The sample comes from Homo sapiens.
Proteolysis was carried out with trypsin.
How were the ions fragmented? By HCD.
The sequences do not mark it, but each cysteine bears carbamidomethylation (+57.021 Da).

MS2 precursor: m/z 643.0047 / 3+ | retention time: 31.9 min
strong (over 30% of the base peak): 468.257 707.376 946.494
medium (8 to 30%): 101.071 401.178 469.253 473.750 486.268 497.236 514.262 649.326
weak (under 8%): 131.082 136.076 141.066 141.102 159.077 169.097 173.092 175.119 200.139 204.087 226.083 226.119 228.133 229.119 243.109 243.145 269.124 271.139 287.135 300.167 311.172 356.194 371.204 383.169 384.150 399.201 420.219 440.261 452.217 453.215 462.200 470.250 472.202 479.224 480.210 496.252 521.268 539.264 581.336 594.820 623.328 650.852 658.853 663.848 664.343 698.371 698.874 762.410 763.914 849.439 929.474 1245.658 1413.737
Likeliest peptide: [Carbamyl]-DKNIPAGLQSMNQALQR
Conf.: probable
Modified residues: carbamylation on the N-terminus
Formula: C79H135N27O27S
Calculated monoisotopic mass: 1925.9741 Da
Matched intensity: 52%
Matched peaks: y1 = 175.119, y10 2+ = 594.820, y11 = 1245.658, y11 2+ = 623.328, y12 2+ = 658.853, y13 = 1413.737, y13 2+ = 707.376, y14 2+ = 763.914, b2 = 287.135, b3 = 401.178, b4 = 514.262, y8-H2O = 929.474, y13-H2O 2+ = 698.371, b2-H2O = 269.124, b3-H2O = 383.169, b3-NH3 = 384.150, b4-H2O = 496.252, b4-NH3 = 497.236, b6-H2O = 664.343, a4 = 486.268, internal-PA-CO = 141.102, internal-PA = 169.097, internal-PAG = 226.119, internal-NQ = 243.109, internal-KN = 243.145, Q immonium = 101.071, y13-H2O 2+ isotope = 698.874